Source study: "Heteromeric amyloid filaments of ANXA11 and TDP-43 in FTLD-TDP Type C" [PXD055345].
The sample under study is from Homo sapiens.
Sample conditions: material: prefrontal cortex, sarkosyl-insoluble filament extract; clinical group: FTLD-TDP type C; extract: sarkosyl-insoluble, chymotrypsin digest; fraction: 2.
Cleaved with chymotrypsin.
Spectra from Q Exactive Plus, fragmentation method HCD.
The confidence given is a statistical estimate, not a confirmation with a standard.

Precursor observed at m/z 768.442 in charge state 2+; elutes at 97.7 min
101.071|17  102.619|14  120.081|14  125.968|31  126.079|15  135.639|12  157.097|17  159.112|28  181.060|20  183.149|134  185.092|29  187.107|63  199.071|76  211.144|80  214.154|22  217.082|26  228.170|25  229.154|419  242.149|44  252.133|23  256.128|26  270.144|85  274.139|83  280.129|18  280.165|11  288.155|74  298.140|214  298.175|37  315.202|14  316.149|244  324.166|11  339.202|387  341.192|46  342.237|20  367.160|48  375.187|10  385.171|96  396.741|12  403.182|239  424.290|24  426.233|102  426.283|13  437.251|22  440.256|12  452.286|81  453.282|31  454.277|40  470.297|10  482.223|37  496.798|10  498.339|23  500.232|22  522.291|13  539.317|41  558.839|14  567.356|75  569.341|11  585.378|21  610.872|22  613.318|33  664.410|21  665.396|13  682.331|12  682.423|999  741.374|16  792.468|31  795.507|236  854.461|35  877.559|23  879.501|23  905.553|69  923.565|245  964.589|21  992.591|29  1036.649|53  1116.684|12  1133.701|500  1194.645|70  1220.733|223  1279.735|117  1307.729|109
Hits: {"(+42.01)-SSVSPIQIPSRLPL": "99%"}
Molecular formula: C69H118N18O21 | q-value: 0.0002 | Neutral mass: 1534.869 Da | Stretches of unproven order: S1-S2, P9-S10, P13-L14
Fragment ions: 101.071: imm. Q, 157.097: SP-CO internal, 159.112: SV-CO internal, 185.092: SP internal, 187.107: SV internal, 199.071: b2-H2O, 211.144: y2-H2O, 214.154: IQ-CO internal, 217.082: b2, 229.154: y2, 242.149: IQ internal, 256.128: SVS-H2O internal, 274.139: SVS internal, 280.165: SPI-H2O internal, 288.155: a3, 298.140: b3-H2O, 298.175: SPI internal, 316.149: b3, 339.202: PIQ internal, 341.192: PSR internal, 342.237: y3, 375.187: a4, 385.171: b4-H2O, 403.182: b4, 426.233: SPIQ internal, 452.286: PIQI internal, 453.282: y8-H2O++, 454.277: IPSR internal, 482.223: b5-H2O, 498.339: y4, 500.232: b5, 558.839: y10-NH3++, 567.356: y10++, 610.872: y11++, 613.318: b6, 664.410: y6-H2O, 665.396: y6-NH3, 682.423: y6, 741.374: b7, 795.507: y7, 854.461: b8, 905.553: y8-H2O, 923.565: y8, 1036.649: y9, 1116.684: y10-NH3, 1133.701: y10, 1194.645: b11, 1220.733: y11, 1279.735: a12, 1307.729: b12